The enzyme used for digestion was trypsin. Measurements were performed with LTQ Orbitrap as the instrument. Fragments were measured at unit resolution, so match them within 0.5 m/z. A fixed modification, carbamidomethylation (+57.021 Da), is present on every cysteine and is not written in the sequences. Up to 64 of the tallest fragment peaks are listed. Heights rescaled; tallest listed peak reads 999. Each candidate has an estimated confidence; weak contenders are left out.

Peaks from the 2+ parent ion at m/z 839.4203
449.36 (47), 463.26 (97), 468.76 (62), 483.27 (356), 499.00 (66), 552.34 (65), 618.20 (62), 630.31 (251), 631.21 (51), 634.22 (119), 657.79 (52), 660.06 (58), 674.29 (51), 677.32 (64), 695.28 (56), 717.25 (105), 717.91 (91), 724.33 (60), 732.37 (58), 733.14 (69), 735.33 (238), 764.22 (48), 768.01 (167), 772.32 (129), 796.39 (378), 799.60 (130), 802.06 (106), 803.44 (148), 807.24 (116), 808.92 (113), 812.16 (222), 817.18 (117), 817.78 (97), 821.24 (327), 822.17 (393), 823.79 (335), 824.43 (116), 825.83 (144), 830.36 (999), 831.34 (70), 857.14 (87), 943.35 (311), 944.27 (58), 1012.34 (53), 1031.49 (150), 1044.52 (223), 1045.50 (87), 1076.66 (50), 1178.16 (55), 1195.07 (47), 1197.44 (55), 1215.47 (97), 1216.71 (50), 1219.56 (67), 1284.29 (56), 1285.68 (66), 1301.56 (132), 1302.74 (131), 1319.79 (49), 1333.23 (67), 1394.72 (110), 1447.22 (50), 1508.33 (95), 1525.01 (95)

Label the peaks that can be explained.
y4+ 483.27
y5+ +F 630.31
y8+ +ISL 943.35
y9+ +T 1044.52
y11+ +GN 1215.47
b4+ 463.26
b6+ +GN 634.22
b7+ +T 735.33
b13+ 1394.72
y12-NH3+ 1285.68
b7-H2O+ 717.25
b10-NH3+ 1031.49
y5+ isotope 631.21
y8+ isotope 944.27
y9+ isotope 1045.50

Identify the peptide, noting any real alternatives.
1) DPYSGNTISLFQAMK[+6.0201] (confidence 99%)